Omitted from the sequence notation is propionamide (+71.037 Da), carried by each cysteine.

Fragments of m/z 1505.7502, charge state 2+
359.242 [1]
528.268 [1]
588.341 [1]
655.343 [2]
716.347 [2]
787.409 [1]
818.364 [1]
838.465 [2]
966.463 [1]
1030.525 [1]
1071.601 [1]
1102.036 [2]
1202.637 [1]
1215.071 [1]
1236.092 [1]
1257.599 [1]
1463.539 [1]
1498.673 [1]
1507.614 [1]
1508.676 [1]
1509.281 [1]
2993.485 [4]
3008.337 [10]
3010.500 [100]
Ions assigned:
m/z 359.242: y3+
m/z 787.409: y7+
m/z 655.343: b6+
m/z 3010.500: p+
Possible identities:
- ALQDQVSIQSADAQEQVEGLLAENNALR [weak]
Neutral mass: 3009.486 Da

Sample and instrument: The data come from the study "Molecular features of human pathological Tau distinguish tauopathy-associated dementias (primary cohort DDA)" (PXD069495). The sample under study is from Homo sapiens. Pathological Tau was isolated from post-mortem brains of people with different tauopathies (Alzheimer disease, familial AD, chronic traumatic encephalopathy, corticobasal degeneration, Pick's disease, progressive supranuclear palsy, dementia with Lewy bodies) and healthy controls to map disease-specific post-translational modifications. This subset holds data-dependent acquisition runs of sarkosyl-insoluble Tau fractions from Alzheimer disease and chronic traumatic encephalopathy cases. Conditions of this sample: material: cerebral cortex; clinical group: chronic traumatic encephalopathy; extract: sarkosyl-insoluble fraction. Digestion protease: trypsin. Run on timsTOF Pro.